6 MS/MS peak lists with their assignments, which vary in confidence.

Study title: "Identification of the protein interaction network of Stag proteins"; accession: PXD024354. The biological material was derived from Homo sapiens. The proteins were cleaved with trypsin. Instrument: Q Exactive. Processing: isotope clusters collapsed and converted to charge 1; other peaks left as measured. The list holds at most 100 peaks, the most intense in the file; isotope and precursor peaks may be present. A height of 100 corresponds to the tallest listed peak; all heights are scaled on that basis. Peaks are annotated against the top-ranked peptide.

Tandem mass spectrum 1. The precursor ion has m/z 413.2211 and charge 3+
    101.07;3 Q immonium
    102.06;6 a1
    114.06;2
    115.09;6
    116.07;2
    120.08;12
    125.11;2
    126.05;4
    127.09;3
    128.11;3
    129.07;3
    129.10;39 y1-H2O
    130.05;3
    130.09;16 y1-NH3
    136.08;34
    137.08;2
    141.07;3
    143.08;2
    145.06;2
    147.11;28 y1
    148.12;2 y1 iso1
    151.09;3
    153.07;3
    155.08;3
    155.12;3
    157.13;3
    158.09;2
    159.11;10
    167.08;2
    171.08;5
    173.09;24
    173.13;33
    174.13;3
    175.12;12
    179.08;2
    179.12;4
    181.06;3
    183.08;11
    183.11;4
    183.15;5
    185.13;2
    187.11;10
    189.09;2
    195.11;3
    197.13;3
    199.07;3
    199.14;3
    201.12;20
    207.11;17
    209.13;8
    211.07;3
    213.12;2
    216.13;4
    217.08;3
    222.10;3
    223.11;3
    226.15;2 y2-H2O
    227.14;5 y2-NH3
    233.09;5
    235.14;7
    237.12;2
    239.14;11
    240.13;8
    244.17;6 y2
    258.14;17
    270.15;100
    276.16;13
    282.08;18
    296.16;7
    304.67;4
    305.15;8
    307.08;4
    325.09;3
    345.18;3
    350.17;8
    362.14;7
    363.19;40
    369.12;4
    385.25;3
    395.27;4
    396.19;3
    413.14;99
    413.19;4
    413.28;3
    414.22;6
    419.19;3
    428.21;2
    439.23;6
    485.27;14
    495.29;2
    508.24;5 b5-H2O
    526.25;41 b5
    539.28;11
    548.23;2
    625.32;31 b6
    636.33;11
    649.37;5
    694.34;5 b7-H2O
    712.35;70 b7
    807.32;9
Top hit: EPEGLVSPQGPK, probability 0.55

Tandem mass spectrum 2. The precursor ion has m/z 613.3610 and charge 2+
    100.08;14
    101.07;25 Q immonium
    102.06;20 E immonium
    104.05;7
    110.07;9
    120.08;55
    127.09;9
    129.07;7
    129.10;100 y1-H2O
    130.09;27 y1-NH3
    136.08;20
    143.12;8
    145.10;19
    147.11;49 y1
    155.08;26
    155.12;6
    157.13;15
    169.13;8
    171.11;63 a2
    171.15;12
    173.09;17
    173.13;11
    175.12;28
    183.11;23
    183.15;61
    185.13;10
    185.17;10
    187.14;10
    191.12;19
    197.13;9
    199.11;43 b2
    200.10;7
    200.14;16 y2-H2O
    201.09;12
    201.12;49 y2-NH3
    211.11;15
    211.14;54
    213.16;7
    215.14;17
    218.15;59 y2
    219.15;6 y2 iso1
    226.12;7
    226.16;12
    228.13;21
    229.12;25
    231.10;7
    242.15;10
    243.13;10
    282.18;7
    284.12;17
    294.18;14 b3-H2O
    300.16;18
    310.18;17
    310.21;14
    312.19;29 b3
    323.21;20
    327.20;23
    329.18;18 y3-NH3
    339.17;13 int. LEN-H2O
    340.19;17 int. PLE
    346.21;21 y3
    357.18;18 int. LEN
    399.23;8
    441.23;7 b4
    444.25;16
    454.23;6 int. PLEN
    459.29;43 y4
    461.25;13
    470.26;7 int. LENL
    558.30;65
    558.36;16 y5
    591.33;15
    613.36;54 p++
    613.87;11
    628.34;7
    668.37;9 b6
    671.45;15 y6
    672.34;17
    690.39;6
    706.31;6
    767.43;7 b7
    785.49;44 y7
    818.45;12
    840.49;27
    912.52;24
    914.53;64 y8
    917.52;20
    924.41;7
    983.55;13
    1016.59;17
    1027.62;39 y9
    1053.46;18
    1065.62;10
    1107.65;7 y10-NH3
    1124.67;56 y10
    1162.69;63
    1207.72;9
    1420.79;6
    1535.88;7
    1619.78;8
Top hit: TPLENLVLQAK, probability 0.99

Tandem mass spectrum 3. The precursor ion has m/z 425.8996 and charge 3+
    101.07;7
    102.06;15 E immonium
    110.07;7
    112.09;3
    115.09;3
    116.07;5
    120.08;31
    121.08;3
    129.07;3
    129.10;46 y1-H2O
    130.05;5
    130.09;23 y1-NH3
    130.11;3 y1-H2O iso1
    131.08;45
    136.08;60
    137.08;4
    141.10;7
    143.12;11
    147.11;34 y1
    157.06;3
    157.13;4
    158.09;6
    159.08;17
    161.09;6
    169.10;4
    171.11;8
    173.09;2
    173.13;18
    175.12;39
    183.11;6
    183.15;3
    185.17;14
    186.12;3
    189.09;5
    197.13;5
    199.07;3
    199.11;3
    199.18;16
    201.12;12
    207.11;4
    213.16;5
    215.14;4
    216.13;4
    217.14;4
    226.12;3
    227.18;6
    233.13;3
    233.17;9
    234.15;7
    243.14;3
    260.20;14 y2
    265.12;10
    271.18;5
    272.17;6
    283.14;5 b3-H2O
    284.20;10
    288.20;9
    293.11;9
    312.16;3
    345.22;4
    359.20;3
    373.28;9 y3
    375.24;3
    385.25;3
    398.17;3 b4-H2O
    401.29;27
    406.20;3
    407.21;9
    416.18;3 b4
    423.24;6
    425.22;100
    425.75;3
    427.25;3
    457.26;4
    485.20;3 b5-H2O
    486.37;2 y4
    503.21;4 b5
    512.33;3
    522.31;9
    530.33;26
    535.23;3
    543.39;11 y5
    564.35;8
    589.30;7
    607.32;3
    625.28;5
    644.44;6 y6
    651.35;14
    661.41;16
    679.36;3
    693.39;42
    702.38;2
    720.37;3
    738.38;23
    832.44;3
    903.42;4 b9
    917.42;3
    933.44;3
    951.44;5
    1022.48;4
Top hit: DGKDSETGLLIK, probability 0.90

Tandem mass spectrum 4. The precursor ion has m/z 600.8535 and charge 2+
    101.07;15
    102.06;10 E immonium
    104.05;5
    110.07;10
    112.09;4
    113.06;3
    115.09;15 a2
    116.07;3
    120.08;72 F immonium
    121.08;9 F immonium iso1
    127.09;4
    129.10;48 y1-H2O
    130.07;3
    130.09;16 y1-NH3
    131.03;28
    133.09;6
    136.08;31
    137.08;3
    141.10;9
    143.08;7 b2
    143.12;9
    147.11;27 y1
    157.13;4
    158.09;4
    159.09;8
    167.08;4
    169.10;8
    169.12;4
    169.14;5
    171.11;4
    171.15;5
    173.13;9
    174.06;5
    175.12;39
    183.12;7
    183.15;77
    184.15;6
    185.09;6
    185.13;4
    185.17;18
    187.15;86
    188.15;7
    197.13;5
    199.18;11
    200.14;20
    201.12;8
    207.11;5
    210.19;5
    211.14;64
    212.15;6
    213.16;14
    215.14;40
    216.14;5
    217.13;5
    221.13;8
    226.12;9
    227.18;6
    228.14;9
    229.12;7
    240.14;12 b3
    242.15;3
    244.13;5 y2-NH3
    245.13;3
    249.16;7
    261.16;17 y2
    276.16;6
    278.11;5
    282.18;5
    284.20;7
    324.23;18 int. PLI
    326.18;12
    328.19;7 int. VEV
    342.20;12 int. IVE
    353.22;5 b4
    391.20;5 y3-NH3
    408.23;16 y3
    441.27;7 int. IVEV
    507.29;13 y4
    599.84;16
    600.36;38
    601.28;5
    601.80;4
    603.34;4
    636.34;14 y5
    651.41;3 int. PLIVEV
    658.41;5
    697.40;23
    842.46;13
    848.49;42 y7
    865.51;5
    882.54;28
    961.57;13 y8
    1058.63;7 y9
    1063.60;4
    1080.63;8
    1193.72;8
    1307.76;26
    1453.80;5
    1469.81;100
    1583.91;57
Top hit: AAPLIVEVFNK, probability 0.99

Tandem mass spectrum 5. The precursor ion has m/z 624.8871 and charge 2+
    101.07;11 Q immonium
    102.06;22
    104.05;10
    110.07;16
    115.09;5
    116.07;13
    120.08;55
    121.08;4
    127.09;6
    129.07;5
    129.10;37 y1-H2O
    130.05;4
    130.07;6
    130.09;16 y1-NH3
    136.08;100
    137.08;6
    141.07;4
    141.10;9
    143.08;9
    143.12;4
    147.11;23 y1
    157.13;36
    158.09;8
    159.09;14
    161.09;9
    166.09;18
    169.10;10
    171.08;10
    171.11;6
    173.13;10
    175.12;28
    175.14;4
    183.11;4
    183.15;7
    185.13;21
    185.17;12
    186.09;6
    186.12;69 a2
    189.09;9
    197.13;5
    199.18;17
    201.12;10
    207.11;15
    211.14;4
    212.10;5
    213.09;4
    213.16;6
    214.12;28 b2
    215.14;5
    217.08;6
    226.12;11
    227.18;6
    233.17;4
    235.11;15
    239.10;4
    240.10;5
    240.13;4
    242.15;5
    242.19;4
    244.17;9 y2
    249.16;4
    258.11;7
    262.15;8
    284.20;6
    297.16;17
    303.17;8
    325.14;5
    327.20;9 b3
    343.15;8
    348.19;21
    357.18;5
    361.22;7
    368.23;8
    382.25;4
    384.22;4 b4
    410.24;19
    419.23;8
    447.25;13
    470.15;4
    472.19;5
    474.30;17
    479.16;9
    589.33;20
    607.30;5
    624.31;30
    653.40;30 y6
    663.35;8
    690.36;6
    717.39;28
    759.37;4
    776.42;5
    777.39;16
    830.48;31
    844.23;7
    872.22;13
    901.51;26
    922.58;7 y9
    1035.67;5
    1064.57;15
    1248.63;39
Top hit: NVLGLVPQALPK, probability 0.99

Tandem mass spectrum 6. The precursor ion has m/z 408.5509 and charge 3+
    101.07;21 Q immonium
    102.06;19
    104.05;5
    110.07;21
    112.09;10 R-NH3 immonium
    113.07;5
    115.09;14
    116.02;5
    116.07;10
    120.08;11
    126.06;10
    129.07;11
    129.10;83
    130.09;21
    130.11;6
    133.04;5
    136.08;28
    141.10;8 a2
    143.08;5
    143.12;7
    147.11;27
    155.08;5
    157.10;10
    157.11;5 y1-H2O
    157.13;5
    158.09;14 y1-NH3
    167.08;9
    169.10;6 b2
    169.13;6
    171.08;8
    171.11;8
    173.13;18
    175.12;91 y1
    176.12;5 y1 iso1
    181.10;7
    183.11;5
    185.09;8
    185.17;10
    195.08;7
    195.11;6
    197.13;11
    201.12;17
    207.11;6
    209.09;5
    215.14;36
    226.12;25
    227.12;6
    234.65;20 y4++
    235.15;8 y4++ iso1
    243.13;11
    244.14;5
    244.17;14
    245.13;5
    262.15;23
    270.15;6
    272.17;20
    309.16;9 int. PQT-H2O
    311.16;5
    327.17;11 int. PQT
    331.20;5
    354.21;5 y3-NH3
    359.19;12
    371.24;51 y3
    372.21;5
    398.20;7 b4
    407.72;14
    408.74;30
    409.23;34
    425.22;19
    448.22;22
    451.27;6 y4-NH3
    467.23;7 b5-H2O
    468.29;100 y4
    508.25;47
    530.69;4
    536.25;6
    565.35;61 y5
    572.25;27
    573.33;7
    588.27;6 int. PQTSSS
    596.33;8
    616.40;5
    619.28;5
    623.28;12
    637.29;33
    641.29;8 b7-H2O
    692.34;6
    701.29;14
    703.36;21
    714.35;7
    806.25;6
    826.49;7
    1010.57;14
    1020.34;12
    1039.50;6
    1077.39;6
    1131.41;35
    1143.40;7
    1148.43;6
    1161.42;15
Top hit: APQTSSSPPPVR, probability 0.99